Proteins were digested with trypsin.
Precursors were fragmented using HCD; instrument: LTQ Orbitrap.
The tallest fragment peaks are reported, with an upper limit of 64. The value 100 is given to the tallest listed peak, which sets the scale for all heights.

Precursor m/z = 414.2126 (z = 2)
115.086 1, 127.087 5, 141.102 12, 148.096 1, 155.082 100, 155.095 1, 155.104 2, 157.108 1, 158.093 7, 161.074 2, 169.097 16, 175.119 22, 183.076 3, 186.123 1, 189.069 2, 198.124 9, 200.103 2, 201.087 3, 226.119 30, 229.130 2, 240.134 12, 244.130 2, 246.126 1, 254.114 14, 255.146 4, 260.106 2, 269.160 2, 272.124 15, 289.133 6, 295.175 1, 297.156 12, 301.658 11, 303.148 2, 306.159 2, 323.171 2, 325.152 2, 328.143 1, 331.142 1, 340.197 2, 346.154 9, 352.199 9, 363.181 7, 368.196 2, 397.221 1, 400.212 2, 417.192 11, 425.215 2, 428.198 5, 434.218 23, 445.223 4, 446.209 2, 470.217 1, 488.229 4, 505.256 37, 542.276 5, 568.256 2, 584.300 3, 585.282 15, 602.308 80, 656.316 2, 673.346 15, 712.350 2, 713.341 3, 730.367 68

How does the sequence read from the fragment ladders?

A neutral mass of 826.411 Da follows from the precursor at m/z 414.2126 with charge 2+.

y series, read from the C-terminus, beginning at water plus a proton (19.018):
y1 175.119: +156.101 = R
y2 306.159: +131.040 = M
y3 363.181: +57.022 = G
y4 434.218: +71.037 = A
y5 505.256: +71.038 = A
y6 602.308: +97.052 = P
y7 673.346: +71.038 = A
y8 730.367: +57.021 = G
Going from the last y ion to the whole peptide (MH+): 97.05 = P

From a start of one proton (1.007), the b ions read from the N-terminal end:
b2 155.082: +154.075 = a gap that fits G + P (order open)
b3 226.119: +71.037 = A
b4 323.171: +97.052 = P

The peptide comes out as PGAPAAGMR, calculated mass 826.412 Da.

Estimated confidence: 99%
What each peak is:
y1	175.119
y2	306.159
y3	363.181
y4	434.218
y5	505.256
y6	602.308
y6^2+	301.658
y7	673.346
y8	730.367
b2	155.082
b3	226.119
b4	323.171
y1-H2O	157.108
y1-NH3	158.093
y2-NH3	289.133
y3-NH3	346.154
y4-NH3	417.192
y5-NH3	488.229
y6-NH3	585.282
y7-NH3	656.316
y8-NH3	713.341
a2	127.087
a3	198.124
a4	295.175
internal AP-CO	141.102
internal GM-CO	161.074
internal AP	169.097
internal GM	189.069
internal AAG	200.103
internal APA	240.134
internal AGM	260.106
internal GAPA	297.156
internal AAGM	331.142
internal PAAGM	428.198